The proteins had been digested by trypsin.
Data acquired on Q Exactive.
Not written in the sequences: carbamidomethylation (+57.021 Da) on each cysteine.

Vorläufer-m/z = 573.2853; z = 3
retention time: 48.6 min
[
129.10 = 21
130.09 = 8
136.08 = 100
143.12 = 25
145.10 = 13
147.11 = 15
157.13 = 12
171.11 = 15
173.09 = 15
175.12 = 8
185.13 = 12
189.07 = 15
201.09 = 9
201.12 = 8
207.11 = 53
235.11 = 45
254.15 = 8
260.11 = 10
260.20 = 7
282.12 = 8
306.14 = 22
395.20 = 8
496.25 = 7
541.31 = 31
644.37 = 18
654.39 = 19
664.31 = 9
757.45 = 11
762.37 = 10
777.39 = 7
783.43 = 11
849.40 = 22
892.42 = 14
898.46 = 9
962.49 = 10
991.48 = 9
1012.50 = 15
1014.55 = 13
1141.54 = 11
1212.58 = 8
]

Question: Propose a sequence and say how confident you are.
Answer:
1) YAAVTAENDEIGSHIK | very strong

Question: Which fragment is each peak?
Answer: 147.11 (y1); 260.20 (y2); 541.31 (y5); 654.39 (y6); 783.43 (y7); 898.46 (y8); 1012.50 (y9); 1141.54 (y10); 1212.58 (y11); 235.11 (b2); 306.14 (b3); 129.10 (y1-H2O); 130.09 (y1-NH3); 207.11 (a2); 143.12 (internal-AV-CO); 145.10 (internal-TA-CO); 171.11 (internal-AV); 173.09 (internal-TA); 201.09 (internal-AE); 201.12 (internal-VT); 282.12 (internal-GSH); 395.20 (internal-IGSH); 136.08 (Y immonium)
Likely interfering peptide: MGAEIANQALK, charge 2, m/z 573.30; its peaks: 189.07 (b2); 260.11 (b3); 644.37 (y6); 757.45 (y7); 1014.55 (y10)